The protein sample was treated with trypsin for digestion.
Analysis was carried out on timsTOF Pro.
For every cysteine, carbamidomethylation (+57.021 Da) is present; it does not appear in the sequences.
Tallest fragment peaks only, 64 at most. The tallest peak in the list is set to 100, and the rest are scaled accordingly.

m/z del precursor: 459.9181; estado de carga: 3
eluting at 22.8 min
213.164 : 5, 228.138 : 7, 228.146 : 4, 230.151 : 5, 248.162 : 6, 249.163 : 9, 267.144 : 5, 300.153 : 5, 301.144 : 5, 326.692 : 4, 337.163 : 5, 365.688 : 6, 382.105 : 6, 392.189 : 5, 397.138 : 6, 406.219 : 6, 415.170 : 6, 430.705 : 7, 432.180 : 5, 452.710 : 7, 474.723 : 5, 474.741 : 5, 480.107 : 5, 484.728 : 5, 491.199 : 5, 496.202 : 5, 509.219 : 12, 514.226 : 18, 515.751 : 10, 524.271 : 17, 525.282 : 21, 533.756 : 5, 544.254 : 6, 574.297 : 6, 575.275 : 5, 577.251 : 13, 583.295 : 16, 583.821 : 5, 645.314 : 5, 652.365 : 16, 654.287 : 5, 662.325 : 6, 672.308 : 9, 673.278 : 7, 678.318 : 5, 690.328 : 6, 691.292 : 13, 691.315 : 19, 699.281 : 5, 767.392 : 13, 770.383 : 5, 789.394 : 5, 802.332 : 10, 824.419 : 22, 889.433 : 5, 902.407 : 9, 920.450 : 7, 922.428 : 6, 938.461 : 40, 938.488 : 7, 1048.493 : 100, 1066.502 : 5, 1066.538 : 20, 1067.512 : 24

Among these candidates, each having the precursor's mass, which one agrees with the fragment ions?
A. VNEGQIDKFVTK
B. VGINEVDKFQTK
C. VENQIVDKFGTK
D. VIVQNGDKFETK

D (VIVQNGDKFETK).

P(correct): 0.99
Ions assigned:
  213.16 b2
  230.15 y2-H2O
  248.16 y2
  326.69 y5(2+)
  524.27 y4
  533.76 y9(2+)
  574.30 y10-H2O(2+)
  583.30 y10(2+)
  652.37 y5
  767.39 y6
  824.42 y7
  920.45 y8-H2O
  938.46 y8
  1048.49 y9-H2O
  1066.50 y9